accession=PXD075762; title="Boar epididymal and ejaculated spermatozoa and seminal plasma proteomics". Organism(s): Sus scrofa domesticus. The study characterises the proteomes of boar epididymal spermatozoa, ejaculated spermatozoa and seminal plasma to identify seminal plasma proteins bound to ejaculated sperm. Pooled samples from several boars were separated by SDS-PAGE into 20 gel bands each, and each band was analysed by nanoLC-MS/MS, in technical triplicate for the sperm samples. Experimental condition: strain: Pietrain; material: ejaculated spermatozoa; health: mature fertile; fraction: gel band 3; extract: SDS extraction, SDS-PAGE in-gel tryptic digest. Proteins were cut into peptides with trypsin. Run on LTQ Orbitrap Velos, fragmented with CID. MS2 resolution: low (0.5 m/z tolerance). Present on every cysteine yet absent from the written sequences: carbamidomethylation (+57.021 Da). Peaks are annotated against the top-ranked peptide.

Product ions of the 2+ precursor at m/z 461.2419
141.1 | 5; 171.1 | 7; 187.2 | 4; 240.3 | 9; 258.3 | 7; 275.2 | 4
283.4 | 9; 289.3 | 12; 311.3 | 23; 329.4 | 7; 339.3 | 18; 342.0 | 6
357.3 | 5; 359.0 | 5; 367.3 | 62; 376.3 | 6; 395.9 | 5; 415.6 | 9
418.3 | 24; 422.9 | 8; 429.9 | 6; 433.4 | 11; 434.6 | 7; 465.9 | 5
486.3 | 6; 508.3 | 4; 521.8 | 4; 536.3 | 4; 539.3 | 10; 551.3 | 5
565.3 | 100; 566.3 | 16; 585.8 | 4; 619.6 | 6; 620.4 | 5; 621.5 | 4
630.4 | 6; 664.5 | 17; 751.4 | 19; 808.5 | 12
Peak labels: 289.3 [y2 +NR] | 418.3 [y3 +E] | 565.3 [y4 +F] | 283.4 [y4²⁺] | 664.5 [y5 +V] | 751.4 [y6 +S] | 376.3 [y6²⁺] | 808.5 [y7 +G] | 171.1 [b2 +LG] | 258.3 [b3 +S] | 357.3 [b4 +V] | 367.3 [y6-H2O²⁺] | 240.3 [b3-H2O] | 339.3 [b4-H2O] | 486.3 [b5-H2O] | 329.4 [a4] | 566.3 [y4 13C]
Leading candidate: LGSVFENR 99%
Modifications: none
Explained intensity: 69%
Bond coverage: 6 of 7
Measured neutral mass: 920.469 Da
Order taken from the database: N7-R8